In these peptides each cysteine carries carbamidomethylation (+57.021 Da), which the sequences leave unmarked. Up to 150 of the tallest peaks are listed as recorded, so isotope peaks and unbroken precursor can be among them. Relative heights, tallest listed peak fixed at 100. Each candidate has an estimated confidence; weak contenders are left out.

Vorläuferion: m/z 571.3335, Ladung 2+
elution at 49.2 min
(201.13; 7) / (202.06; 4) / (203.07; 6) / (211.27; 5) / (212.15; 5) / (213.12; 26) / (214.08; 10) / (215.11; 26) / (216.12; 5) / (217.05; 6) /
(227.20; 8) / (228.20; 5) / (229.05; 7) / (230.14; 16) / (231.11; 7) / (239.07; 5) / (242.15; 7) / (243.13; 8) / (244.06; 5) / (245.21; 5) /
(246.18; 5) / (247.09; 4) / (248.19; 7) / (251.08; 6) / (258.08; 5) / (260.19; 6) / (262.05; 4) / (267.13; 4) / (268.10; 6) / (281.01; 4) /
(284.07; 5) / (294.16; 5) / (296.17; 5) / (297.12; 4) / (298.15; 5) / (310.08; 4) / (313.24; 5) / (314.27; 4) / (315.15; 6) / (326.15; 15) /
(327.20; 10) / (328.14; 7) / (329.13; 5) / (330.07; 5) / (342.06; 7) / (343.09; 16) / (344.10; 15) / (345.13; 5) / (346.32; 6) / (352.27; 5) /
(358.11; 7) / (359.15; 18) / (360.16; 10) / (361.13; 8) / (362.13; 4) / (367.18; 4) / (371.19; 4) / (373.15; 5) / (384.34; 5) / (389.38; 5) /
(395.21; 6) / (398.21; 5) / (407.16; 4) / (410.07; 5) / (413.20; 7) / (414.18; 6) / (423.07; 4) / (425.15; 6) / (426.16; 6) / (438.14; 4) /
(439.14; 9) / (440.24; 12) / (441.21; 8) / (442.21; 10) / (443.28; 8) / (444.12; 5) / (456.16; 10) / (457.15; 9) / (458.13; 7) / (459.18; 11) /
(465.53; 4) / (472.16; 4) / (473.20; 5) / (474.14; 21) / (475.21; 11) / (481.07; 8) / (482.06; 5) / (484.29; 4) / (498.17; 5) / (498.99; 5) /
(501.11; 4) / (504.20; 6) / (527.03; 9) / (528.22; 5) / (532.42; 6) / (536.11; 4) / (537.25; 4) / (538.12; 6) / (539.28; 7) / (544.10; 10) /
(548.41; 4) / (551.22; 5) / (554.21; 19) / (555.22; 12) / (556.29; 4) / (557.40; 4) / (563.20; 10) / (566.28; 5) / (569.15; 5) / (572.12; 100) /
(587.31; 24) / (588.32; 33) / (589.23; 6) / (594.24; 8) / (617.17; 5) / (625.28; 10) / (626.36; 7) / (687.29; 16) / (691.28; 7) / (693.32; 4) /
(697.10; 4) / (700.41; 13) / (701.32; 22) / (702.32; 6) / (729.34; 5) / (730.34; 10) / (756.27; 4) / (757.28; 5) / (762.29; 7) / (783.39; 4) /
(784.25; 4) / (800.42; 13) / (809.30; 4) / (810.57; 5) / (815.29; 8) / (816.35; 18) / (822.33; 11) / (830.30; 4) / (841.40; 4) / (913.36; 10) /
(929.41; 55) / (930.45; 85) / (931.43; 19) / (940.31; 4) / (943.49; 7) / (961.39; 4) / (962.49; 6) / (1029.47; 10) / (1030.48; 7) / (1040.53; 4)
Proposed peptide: LVNDLLDLAR
Estimated confidence: firm, 99%
Alternative assignments: n/a
Mods: none
Monoisotopic mass: 1140.6503 Da
Error: +1.9 ppm
Intensity explained: 15%
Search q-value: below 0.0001
Protein: Sensor histidine kinase ResE (resE, P35164)
Protein positions: 418-427
Taxon: Bacillus subtilis
Order not fixed by the main ion series: L1-V2, L8-R10
Peaks accounted for: y8 at 929.41, b2 at 213.12, y5 at 587.31, y4 at 474.14, y3 at 359.15, y6 at 700.41, y4-H2O or y8-H2O++ at 456.16, b4 at 442.21, y7 at 815.29, y2-NH3 at 229.05, b4-NH3 at 425.15, b3-NH3 at 310.08, b7 at 783.39

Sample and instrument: The origin of the sample is Bacillus subtilis subsp. subtilis NCIB 3610 = ATCC 6051 = DSM 10. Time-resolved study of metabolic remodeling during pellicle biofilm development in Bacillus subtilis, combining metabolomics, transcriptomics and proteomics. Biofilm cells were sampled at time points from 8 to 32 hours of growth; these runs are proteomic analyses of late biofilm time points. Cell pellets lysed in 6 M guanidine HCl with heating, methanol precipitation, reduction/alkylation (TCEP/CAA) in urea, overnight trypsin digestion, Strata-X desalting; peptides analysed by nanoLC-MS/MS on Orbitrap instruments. Experimental condition: strain: NCIB 3610; material: pellicle biofilm cells; time: 28 h. The protease here was trypsin. Peptides were fragmented with HCD. Fragments were measured at unit resolution, so match them within 0.5 m/z.